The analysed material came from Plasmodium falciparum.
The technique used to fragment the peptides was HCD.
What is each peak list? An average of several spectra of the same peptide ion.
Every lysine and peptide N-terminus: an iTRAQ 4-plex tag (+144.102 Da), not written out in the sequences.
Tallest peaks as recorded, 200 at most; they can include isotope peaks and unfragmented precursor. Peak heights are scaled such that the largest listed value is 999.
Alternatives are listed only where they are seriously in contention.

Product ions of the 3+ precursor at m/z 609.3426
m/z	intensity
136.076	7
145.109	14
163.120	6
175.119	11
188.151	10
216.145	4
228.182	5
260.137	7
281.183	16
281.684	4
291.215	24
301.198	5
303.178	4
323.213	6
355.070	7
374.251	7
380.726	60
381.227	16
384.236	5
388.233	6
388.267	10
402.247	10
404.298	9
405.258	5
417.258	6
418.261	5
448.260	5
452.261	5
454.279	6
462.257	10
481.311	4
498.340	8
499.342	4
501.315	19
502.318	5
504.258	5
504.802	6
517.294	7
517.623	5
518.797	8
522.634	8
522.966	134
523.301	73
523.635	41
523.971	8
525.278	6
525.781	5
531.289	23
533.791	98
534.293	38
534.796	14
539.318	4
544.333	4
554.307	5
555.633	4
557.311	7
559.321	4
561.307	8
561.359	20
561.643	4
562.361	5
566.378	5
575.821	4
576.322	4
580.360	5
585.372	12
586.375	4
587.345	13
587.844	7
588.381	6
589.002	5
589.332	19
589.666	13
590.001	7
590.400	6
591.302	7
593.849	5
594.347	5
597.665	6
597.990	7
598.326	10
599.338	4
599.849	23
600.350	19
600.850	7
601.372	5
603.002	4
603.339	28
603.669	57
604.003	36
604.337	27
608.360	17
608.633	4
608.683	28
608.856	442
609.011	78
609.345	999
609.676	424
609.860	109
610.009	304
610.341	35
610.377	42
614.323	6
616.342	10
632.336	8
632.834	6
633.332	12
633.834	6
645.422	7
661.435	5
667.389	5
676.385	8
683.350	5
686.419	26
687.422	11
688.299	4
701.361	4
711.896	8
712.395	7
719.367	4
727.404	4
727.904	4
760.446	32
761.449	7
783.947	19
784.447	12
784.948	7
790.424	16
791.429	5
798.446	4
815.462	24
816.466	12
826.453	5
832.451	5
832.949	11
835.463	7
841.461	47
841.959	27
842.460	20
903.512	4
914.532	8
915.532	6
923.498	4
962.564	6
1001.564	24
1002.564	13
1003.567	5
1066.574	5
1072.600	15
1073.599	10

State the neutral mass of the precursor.
From (m/z − 1.00728) × 3 we get 1825.006 Da.

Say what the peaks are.
609.35 precursor^3, 609.68 precursor^3+i, 610.01 precursor^3+2i, 522.97 y10^3, 533.79 y7^2, 523.30 y10^3+i, 380.73 b4^2, 603.67 precursor-17^3, 523.64 y10^3+2i, 534.29 y7^2+i, 604.00 precursor-17^3+i, 610.34 precursor^3+3i, 760.45 b4, 603.34 precursor-18^3, 604.34 precursor-17^3+2i, 561.36 y3, 501.32 int. LKD, 783.95 y10^2, 281.18 y3^2, 381.23 b4^2+i, 790.42 y5, 145.11 tag ion, 534.80 y7^2+2i, 633.33 b8^2, 784.45 y10^2+i, 175.12 y1, 462.26 b5^2, 518.80 b6^2, 676.39 y4, 523.97 y10^3+3i, 645.42 b3, 591.30 y8^2, 761.45 b4+i, 136.08 imm. Y, 784.95 y10^2+2i, 260.14 b1, 323.21 b3^2, 633.83 b8^2+i, 525.28 y7-17^2, 452.26 y6^2, 1066.57 y7, 826.45 b10^2, 525.78 y7-17^2+i, 562.36 y3+i, 791.43 y5+i, 502.32 int. LKD+i, 727.90 y9^2+i, 576.32 b7^2+i, 903.51 y6, 544.33 y3-17, 281.68 y3^2+i, 575.82 b7^2, 727.40 y9^2

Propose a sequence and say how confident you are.
DLKDYLNDKNR, very high